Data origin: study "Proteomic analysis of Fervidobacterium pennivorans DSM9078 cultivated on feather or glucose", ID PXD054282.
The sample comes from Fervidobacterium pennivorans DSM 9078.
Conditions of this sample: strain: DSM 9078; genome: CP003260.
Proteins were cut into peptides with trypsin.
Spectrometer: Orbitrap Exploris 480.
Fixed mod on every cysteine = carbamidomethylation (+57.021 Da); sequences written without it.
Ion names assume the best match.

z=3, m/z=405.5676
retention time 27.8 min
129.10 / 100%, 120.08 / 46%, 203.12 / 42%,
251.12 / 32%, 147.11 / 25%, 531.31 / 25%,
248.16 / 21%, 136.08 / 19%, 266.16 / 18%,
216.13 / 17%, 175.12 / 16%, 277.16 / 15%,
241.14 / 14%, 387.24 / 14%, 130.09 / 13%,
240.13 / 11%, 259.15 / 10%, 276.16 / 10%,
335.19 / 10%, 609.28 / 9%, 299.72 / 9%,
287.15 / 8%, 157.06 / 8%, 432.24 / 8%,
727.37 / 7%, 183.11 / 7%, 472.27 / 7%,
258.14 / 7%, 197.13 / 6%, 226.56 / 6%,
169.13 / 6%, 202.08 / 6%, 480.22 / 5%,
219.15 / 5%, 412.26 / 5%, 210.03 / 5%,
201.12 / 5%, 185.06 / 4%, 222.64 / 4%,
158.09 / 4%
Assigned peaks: y1 +K (147.11), y2 +T (248.16), y6 (727.37), y1-H2O (129.10), y1-NH3 (130.09), y5-NH3^2 (287.15), internal-HLND (480.22), F immonium (120.08)
Ranking:
#1 LKFVHLNDTK (prob. 90%)
PTMs: none
Formula: C56H91N15O15
Calculated monoisotopic mass: 1213.6819 Da
Error: -0.8 ppm
Backbone bonds with an ion: 3 of 9
Protein's organism: Fervidobacterium pennivorans
Neutral mass: 1213.681 Da